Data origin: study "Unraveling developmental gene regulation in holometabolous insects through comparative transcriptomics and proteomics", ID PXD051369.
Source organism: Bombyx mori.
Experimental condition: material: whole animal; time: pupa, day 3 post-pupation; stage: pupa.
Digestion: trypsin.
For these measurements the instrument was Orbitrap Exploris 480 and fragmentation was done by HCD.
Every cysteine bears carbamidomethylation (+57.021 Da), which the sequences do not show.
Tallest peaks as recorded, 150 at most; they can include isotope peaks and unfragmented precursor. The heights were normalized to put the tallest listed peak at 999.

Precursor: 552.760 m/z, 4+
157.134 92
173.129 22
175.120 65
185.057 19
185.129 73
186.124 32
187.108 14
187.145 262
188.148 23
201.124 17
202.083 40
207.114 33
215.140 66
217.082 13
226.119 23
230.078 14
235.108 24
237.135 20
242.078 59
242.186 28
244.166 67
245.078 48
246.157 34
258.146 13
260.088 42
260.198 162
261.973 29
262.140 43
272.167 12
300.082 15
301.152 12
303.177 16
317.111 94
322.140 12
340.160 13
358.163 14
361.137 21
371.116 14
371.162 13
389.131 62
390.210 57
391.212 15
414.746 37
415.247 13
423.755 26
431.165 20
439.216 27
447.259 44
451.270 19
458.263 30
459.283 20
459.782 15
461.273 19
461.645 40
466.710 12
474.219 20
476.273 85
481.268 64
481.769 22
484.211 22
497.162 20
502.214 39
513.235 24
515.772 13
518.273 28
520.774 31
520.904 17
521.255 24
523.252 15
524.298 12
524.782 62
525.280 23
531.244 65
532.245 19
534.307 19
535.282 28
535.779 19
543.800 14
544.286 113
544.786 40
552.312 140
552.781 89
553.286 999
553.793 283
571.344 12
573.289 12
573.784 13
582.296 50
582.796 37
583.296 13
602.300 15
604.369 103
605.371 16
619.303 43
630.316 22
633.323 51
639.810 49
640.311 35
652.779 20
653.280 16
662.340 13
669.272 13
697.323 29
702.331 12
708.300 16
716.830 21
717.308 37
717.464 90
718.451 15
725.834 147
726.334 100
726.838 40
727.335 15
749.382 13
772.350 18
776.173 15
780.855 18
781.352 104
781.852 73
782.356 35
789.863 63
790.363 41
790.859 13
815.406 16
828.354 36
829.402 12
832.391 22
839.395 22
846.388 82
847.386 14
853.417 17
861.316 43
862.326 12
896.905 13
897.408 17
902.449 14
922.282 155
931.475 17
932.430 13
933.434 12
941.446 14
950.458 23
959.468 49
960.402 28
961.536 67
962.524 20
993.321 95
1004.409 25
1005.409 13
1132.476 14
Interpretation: TLSNDVQGDDGRPAYGDGKDK (99%)
Molecular formula: C90H142N28O37
Monoisotopic mass: 2207.0091 Da
Share of listed intensity explained: 26%
Cleavages seen: 13 of 20
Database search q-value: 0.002
Termini: one end was not made by the enzyme
Order not fixed by the main ion series: T1-L2, S3-N4, G11-R12, A14-Y15, G16-D17, G18-K19, D20-K21
Annotation: 187.145 = a2; 725.834 = y14++; 781.352 = y15-NH3++; 726.334 = y14++ 13C; 317.111 = int(SND); 781.852 = y15-NH3++ 13C; 215.140 = b2; 531.244 = b5; 789.863 = y15++; 582.296 = y11++; 639.810 = y12++; 447.259 = y4; 262.140 = y2; 619.303 = y6; 790.363 = y15++ 13C; 726.838 = y14++ 13C2; 582.796 = y11++ 13C; 782.356 = y15-NH3++ 13C2; 640.311 = y12++ 13C; 697.323 = y13++; 513.235 = b5-H2O; 950.458 = y9; 188.148 = a2 13C; 630.316 = b6; 839.395 = y16++; 716.830 = y14-H2O++; 532.245 = b5 13C; 780.855 = y15-H2O++; 853.417 = y8; 897.408 = y17++ 13C; 727.335 = y14++ 13C3; 187.108 = y3-NH3++; 230.078 = int(GDG); 896.905 = y17++; 573.784 = y11-NH3++; 583.296 = y11++ 13C2; 790.859 = y15++ 13C2; 301.152 = y6-H2O++; 573.289 = y11-H2O++